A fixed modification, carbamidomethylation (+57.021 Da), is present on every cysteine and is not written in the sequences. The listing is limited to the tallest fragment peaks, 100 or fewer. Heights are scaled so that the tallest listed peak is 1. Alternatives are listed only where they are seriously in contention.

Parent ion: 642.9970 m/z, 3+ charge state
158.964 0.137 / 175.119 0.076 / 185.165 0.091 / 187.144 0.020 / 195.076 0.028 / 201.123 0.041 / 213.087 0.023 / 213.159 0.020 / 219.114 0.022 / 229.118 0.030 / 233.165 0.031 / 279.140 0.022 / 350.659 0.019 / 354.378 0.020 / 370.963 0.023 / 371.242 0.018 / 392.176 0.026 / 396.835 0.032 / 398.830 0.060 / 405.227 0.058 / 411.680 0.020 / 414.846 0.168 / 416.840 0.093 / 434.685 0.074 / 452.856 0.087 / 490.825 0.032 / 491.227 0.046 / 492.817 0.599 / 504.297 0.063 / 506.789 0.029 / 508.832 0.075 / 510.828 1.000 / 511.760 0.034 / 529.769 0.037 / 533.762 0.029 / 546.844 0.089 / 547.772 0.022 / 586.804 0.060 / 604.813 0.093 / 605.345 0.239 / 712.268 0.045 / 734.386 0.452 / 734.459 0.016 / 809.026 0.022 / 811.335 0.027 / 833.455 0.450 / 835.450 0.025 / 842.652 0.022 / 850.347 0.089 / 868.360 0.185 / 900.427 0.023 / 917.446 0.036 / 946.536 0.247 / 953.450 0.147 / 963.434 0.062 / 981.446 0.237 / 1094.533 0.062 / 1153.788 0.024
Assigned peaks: [(175.119, "y1"), (185.165, "int. IV-CO"), (201.123, "int. TV"), (213.159, "int. IV"), (229.118, "int. VE"), (405.227, "y3"), (434.685, "b9 2+"), (491.227, "b10 2+"), (504.297, "y4"), (547.772, "b11 2+"), (605.345, "y5"), (712.268, "b7"), (734.386, "y6"), (811.335, "b8"), (833.455, "y7"), (850.347, "b9-H2O"), (868.360, "b9"), (917.446, "b10-CH4SO"), (946.536, "y8"), (953.450, "a10"), (963.434, "b10-H2O"), (981.446, "b10"), (1094.533, "b11")]
Top candidate: ESPHGGM(+15.99)VGIIVETVMVR 0.99
PTMs: oxidation on M7
Formula: C82H139N23O26S2
Calculated mass: 1925.9703 Da
Mass error: -0.6 ppm
Intensity explained: 48%
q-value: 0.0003
Protein's organism: Nitrososphaera viennensis
Stretches of unproven order: E1-M7, M16-V17

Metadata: Source species: Nitrososphaera viennensis EN76. Experimental condition: strain: EN76; material: membrane fraction; medium: freshwater medium with ammonium chloride and pyruvate; setting: continuous bioreactor culture; extract: n-dodecyl-beta-D-maltoside solubilised membrane proteins, gel bands. Proteins were proteolysed with trypsin. The data come from Q Exactive HF. Where isotope peaks gave a fragment's charge, it was converted to its singly charged m/z.